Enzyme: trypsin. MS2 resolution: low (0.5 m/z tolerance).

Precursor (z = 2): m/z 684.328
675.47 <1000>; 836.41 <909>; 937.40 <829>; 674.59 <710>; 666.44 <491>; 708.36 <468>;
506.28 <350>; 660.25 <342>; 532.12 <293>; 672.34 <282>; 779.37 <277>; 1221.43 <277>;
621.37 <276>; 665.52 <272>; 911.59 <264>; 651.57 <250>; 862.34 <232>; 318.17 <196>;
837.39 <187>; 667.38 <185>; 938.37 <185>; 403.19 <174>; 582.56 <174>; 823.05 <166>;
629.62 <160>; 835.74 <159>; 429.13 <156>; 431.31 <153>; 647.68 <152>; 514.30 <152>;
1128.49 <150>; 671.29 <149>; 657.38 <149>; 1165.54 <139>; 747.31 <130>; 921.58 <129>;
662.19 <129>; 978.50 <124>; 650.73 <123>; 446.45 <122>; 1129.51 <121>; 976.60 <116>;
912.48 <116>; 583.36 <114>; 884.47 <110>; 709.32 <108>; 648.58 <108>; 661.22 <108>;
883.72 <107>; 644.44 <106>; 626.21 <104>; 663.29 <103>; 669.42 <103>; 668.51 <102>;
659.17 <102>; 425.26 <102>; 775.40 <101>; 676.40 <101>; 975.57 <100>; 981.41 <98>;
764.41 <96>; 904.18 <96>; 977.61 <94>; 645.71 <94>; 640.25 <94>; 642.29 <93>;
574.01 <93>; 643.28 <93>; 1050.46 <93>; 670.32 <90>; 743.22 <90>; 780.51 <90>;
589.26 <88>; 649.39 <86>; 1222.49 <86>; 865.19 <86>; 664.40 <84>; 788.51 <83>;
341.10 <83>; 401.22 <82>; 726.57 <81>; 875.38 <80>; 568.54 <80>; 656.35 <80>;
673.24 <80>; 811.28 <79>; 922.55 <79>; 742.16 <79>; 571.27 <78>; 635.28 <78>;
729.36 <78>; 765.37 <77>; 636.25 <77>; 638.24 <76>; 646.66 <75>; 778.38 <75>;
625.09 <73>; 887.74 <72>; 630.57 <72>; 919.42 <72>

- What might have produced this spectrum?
  AMDITGASDPYVK, 99%

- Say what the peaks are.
  b3 (318.17), a4 (403.19), b4 (431.31), y4 (506.28), b5-H2O (514.30), b5 (532.12), b6-H2O (571.27), b6 (589.26), y5 (621.37), b7-H2O (642.29), b7 (660.25), b7+i (661.22), parent-H2O²⁺ (675.47), y6 (708.36), y6+i (709.32), b8-H2O (729.36), b8 (747.31), y7 (779.37), y7+i (780.51), y8 (836.41), y8+i (837.39), b9 (862.34), y9-H2O (919.42), y9 (937.40), y9+i (938.37), y10 (1050.46), y11 (1165.54), b12 (1221.43), b12+i (1222.49)